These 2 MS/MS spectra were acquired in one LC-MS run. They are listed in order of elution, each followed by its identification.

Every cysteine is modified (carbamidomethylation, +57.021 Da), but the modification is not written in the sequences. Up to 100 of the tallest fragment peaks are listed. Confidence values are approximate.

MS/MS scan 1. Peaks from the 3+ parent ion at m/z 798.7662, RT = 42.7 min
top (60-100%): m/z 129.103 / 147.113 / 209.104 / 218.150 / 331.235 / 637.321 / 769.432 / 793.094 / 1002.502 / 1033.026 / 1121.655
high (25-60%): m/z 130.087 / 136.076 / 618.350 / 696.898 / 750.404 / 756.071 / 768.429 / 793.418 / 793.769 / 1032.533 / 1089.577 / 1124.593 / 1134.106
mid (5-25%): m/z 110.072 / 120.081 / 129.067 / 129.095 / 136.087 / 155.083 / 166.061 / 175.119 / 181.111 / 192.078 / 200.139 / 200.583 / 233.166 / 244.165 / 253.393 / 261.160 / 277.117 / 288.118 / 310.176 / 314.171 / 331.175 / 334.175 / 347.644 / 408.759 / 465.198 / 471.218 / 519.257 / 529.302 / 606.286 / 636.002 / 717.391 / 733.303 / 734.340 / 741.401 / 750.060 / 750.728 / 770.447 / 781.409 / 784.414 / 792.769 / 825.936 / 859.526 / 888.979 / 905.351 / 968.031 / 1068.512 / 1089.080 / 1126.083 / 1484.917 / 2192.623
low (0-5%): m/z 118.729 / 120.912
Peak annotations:
147.113	y1
218.150	y2
331.235	y3
618.350	y6
859.526	y8
1121.655	y10
696.898	y12^2
129.067	b2
1002.502	b10
637.321	b12^2
888.979	b16^2
1032.533	b19^2
1089.080	b20^2
1124.593	b21^2
129.103	y1-18
130.087	y1-17
200.139	y2-18
1089.577	y19-17^2
792.769	precursor-18^3
793.094	precursor-17^3
288.118	int. SAE
314.171	int. AEL
120.081	F immonium
136.076	Y immonium
1033.026	b19^2 13C
Best candidate: AGAEGFVRVDRDYVLKSAELAK, very likely, 90%

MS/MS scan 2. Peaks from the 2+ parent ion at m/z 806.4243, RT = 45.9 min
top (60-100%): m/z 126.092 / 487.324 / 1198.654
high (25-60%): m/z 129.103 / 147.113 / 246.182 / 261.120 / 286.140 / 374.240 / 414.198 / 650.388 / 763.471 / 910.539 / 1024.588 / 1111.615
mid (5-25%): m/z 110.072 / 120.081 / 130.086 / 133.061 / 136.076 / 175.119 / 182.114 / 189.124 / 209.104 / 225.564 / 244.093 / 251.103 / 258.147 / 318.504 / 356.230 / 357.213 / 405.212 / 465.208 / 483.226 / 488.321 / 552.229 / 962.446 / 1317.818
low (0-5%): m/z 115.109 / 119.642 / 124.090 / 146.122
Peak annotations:
147.113	y1
246.182	y2
374.240	y3
487.324	y4
650.388	y5
763.471	y6
910.539	y7
1024.588	y8
1111.615	y9
1198.654	y10
414.198	b4
129.103	y1-18
130.086	y1-17
356.230	y3-18
357.213	y3-17
405.212	int. YLQ
120.081	F immonium
136.076	Y immonium
Best candidate: (ac)-GADKSSNFLYLQVK, very likely, 90%; else GADK(ac)SSNFLYLQVK, long shot, 5%

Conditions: The sample was taken from Homo sapiens. Digestion: trypsin. Ions fragmented via HCD.